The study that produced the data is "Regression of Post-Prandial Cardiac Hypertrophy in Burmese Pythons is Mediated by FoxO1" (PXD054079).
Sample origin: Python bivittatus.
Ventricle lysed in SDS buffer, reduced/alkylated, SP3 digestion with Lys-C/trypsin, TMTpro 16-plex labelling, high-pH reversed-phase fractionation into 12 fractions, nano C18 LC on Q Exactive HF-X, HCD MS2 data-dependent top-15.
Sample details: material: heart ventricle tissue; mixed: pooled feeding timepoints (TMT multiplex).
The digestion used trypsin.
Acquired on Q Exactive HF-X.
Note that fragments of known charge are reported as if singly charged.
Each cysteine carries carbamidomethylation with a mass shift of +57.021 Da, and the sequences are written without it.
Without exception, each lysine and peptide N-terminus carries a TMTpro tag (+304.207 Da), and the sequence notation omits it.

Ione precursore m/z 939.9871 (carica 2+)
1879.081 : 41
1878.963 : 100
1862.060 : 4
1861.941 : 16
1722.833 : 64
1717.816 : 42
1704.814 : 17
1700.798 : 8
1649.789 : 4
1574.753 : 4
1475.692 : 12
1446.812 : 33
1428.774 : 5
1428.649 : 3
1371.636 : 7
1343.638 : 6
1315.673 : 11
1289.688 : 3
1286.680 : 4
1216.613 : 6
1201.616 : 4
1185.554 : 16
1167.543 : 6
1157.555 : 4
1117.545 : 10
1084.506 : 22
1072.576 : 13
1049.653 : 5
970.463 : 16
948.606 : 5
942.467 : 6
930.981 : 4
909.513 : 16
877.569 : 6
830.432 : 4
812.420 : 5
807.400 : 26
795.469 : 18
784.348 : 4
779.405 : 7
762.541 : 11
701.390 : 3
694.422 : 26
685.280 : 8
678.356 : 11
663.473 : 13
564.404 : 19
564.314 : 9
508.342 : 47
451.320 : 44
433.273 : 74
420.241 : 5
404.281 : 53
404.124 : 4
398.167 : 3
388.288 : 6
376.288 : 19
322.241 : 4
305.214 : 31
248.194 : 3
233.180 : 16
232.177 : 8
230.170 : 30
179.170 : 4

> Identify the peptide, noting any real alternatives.
VCNEYNTWGK (99%)

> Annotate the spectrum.
y1 451.320
y2 508.342
y3 694.422
y4 795.469
y5 909.513
y6 1072.576
y7 1201.616
y8 1315.673
y9 1475.692
b1 404.281
b2 564.314
b3 678.356
b4 807.400
b5 970.463
b6 1084.506
b7 1185.554
b8 1371.636
b9 1428.649
b7-18 1167.543
a1 376.288
a4 779.405
a5 942.467
a7 1157.555
a8 1343.638
prec-18^2 930.981
prec 1878.963
internal CNE 404.124
tag ion 305.214

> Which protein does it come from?
Vitamin D-binding protein (GC, A0A9F5IZV5), residues 30 to 39.